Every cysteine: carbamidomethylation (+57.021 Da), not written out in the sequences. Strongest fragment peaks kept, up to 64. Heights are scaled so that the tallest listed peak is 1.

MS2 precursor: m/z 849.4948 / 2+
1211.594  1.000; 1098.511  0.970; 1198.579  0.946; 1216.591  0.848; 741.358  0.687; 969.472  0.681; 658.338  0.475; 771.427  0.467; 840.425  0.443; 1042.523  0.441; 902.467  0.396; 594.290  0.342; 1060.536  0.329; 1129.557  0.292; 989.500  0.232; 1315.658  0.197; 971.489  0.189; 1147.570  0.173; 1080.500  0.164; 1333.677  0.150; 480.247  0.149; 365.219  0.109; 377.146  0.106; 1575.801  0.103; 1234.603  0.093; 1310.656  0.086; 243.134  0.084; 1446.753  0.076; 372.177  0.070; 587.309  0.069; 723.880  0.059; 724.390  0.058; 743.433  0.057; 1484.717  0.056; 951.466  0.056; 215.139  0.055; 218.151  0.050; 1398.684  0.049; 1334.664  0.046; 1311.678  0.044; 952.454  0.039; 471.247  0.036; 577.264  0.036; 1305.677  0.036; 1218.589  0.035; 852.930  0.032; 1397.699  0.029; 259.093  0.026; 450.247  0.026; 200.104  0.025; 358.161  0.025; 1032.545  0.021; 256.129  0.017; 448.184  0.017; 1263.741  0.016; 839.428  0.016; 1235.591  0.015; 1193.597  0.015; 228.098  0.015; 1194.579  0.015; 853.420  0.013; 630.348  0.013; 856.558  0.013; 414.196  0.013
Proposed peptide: LEDLSGNIAILIGTLR
Chance of being right: 0.90
Other possibilities: -
Modifications: none
Chemical formula: C75H132N20O24
Monoisotopic mass: 1696.9723 Da
Precursor error: +1.6 ppm
Matched intensity: 2%
Bond coverage: 4 of 15
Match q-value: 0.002
Order not shown by the fragments: L1-E2, S5-I8, A9-R16
Ion assignments: a2 at 215.139, b2 at 243.134, b3 at 358.161, b4 at 471.247, y8 at 856.558
Apparently also in the isolation window: AQLHHAIMSASSVIEEVFNDFAK/3 at m/z 848.76, with b2 at 200.104, y2 at 218.151, y3 at 365.219, b4 at 450.247, y4 at 480.247, b5 at 587.309, y5 at 594.290, b6 at 658.338, y6 at 741.358, b7 at 771.427, y7 at 840.425, b8 at 902.467, y8 at 969.472, b9 at 989.500, b10 at 1060.536, y9 at 1098.511, b11 at 1147.570, y10 at 1211.594, b12 at 1234.603, y11 at 1310.656, y12 at 1397.699, b14 at 1446.753, y13 at 1484.717, b15 at 1575.801

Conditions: Conditions of this sample: organism: Helicobacter pylori. The enzyme used for digestion was trypsin.